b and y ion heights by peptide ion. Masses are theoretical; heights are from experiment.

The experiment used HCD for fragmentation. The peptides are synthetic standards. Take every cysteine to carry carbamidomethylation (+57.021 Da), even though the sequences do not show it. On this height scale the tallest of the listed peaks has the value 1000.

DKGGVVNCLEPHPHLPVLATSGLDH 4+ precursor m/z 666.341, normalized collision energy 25
156.08 , 557 (y1+)
244.13 , 105 (b2+)
271.10 , 122 (y2+)
315.15 , 142 (y6++)
350.67 , 84 (y7++)
441.21 , 302 (y4+)
457.24 , 51 (b5+)
505.27 , 544 (y10++)
528.24 , 405 (y5+)
536.76 , 63 (b10++)
551.94 , 148 (b15+++)
556.31 , 72 (b6+)
561.81 , 67 (y11++)
584.29 , 200 (b16+++)
617.32 , 1000 (b17+++)
629.29 , 561 (y6+)
655.01 , 602 (b18+++)
678.69 , 534 (b19+++)
700.33 , 588 (y7+)
712.37 , 187 (b20+++)
736.04 , 62 (y20+++)
770.87 , 230 (b14++)
795.92 , 195 (y15++)
813.41 , 432 (y8+)
827.41 , 802 (b15++)
860.44 , 89 (y16++)
912.48 , 88 (y9+)
916.99 , 78 (y17++)
925.47 , 448 (b17++)
982.01 , 292 (b18++)
1009.53 , 106 (y10+)
1017.53 , 130 (b19++)

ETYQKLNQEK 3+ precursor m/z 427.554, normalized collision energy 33
147.11 , 491 (y1+)
231.10 , 53 (b2+)
276.16 , 216 (y2+)
380.22 , 375 (y6++)
404.21 , 177 (y3+)
444.25 , 92 (y7++)
518.26 , 741 (y4+)
525.78 , 207 (y8++)
631.34 , 1000 (y5+)
759.44 , 673 (y6+)
887.49 , 114 (y7+)

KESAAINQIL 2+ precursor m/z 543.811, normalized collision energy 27
132.10 , 87 (y1+)
245.19 , 107 (y2+)
258.14 , 11 (b2+)
300.67 , 39 (b6++)
357.69 , 195 (b7++)
416.21 , 28 (b4+)
421.72 , 316 (b8++)
478.26 , 43 (b9++)
487.25 , 213 (b5+)
600.34 , 365 (b6+)
714.38 , 162 (b7+)
842.44 , 1000 (b8+)
955.52 , 126 (b9+)

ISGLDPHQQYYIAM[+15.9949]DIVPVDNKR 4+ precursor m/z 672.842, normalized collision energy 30
175.12 , 36 (y1+)
201.12 , 167 (b2+)
258.14 , 38 (b3+)
364.71 , 291 (y6++)
371.23 , 17 (b4+)
414.24 , 53 (y7++)
417.26 , 48 (y3+)
486.26 , 91 (b5+)
532.28 , 65 (y4+)
570.28 , 20 (b10++)
601.81 , 32 (y10++)
631.35 , 36 (y5+)
637.33 , 51 (y11++)
651.81 , 81 (b11++)
693.87 , 18 (y12++)
702.69 , 8 (y17+++)
708.35 , 42 (b12++)
728.40 , 1000 (y6+)
735.04 , 98 (y18+++)
743.87 , 34 (b13++)
773.38 , 15 (y19+++)
827.47 , 248 (y7+)
830.08 , 25 (y21+++)
848.43 , 9 (b8+)
856.94 , 12 (y14++)
859.09 , 55 (y22+++)
874.90 , 93 (b15++)
931.44 , 24 (b16++)
976.48 , 10 (b9+)
985.00 , 8 (y16++)
1055.58 , 53 (y9+)
1102.05 , 10 (y18++)
1159.57 , 12 (y19++)
1202.62 , 23 (y10+)
1273.66 , 24 (y11+)
1302.61 , 54 (b11+)
1415.70 , 22 (b12+)

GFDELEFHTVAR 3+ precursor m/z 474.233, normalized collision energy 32
175.12 , 234 (y1+)
205.10 , 435 (b2+)
246.16 , 146 (y2+)
292.17 , 342 (y5++)
320.12 , 161 (b3+)
345.22 , 206 (y3+)
365.70 , 419 (y6++)
430.22 , 242 (y7++)
446.27 , 732 (y4+)
486.77 , 472 (y8++)
551.29 , 209 (y9++)
583.33 , 940 (y5+)
608.80 , 682 (y10++)
730.40 , 1000 (y6+)
859.44 , 814 (y7+)
972.53 , 273 (y8+)

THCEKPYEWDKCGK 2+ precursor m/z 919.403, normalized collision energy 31
239.11 , 1000 (b2+)
364.16 , 406 (y3+)
399.14 , 497 (b3+)
492.26 , 376 (y4+)
528.19 , 440 (b4+)
607.29 , 135 (y5+)
656.28 , 409 (b5+)
673.78 , 80 (b10++)
793.37 , 167 (y6+)
800.35 , 267 (y12++)
817.84 , 124 (b12++)
846.35 , 65 (b13++)
868.88 , 207 (y13++)
916.40 , 49 (b7+)
922.41 , 62 (y7+)
1045.44 , 158 (b8+)
1182.52 , 923 (y9+)
1231.52 , 54 (b9+)
1310.62 , 178 (y10+)
1346.55 , 127 (b10+)
1439.66 , 152 (y11+)
1474.64 , 89 (b11+)
1599.69 , 270 (y12+)

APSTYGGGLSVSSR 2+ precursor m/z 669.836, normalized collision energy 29
169.10 , 202 (b2+)
175.12 , 37 (y1+)
256.13 , 98 (b3+)
262.15 , 26 (y2+)
349.18 , 94 (y3+)
357.18 , 87 (b4+)
448.25 , 40 (y4+)
491.75 , 26 (y10++)
520.24 , 46 (b5+)
535.28 , 127 (y5+)
542.28 , 4 (y11++)
577.26 , 17 (b6+)
585.79 , 4 (y12++)
634.32 , 384 (y13++)
648.37 , 45 (y6+)
705.39 , 103 (y7+)
762.41 , 260 (y8+)
804.39 , 11 (b9+)
819.43 , 1000 (y9+)
982.50 , 573 (y10+)
1083.54 , 279 (y11+)
1170.57 , 452 (y12+)
1267.63 , 16 (y13+)